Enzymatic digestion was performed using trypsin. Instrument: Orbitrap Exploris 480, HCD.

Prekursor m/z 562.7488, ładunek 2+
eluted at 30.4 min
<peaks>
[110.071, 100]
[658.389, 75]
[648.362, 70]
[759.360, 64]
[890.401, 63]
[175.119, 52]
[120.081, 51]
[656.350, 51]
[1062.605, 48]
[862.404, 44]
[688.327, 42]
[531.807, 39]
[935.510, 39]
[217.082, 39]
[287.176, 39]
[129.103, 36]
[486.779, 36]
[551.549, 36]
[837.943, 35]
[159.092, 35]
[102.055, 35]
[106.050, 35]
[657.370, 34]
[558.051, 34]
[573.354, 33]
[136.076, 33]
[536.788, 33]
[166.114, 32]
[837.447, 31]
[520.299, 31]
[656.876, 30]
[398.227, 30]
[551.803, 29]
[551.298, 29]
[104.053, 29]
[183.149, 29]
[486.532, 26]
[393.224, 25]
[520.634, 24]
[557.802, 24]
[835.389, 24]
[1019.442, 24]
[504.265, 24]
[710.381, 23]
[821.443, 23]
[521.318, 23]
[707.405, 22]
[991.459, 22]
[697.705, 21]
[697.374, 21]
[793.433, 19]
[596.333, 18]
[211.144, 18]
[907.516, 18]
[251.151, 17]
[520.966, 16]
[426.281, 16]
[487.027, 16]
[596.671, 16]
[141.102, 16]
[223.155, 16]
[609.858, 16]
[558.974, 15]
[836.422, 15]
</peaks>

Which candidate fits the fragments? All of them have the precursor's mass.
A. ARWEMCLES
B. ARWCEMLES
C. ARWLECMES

The answer is C. Matches among the b and y ions: 3 for A, 3 for B and 5 for C.

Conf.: secure
Fragment annotation:
y1	106.05
b5	656.35
b6	759.36
b7	890.40
b8	1019.44
y2-18	217.08
a7	862.40
E immonium	102.06
M immonium	104.05
W immonium	159.09